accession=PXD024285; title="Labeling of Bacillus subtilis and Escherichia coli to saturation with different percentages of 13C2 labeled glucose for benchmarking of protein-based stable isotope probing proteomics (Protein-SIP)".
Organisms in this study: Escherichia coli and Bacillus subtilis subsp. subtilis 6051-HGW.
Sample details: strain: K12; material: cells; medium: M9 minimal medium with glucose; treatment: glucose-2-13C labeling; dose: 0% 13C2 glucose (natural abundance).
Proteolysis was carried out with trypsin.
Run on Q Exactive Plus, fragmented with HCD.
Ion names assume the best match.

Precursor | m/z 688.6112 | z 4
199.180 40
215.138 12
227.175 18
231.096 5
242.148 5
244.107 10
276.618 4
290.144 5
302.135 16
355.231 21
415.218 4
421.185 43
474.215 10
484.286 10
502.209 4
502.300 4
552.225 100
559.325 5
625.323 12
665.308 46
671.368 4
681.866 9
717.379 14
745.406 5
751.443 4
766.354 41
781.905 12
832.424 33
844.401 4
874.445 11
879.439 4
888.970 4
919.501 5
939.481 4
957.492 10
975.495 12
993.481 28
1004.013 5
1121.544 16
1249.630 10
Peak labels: [(290.144, "y_2"), (421.185, "y_3"), (552.225, "y_4"), (276.618, "y_4++"), (665.308, "y_5"), (766.354, "y_6"), (879.439, "y_7"), (993.481, "y_9"), (1121.544, "y_10"), (1249.630, "y_11"), (625.323, "y_11++"), (681.866, "y_12++"), (717.379, "y_13++"), (781.905, "y_14++"), (832.424, "y_15++"), (888.970, "y_16++"), (939.481, "y_17++"), (1004.013, "y_18++"), (227.175, "b_2"), (355.231, "b_3"), (502.300, "b_4"), (559.325, "b_5"), (745.406, "b_6"), (874.445, "b_7"), (975.495, "b_8"), (484.286, "b_4-H2O"), (957.492, "b_8-H2O"), (199.180, "a_2"), (215.138, "TI internal"), (231.096, "ET internal"), (242.148, "IQ internal"), (244.107, "GW internal"), (302.135, "TEA internal"), (415.218, "ITEA internal")]
Match: LIQFGWETITEALKQGGITLMMDR
Conf.: 0.99
Elemental formula: C123H199N31O36S2; Precursor mass error: +0.8 ppm; Matched intensity: 95%; From protein: Ketol-acid reductoisomerase (NADP(+)) (ilvC, P58256); Position in protein: 253-276; Observed mass: 2750.416 Da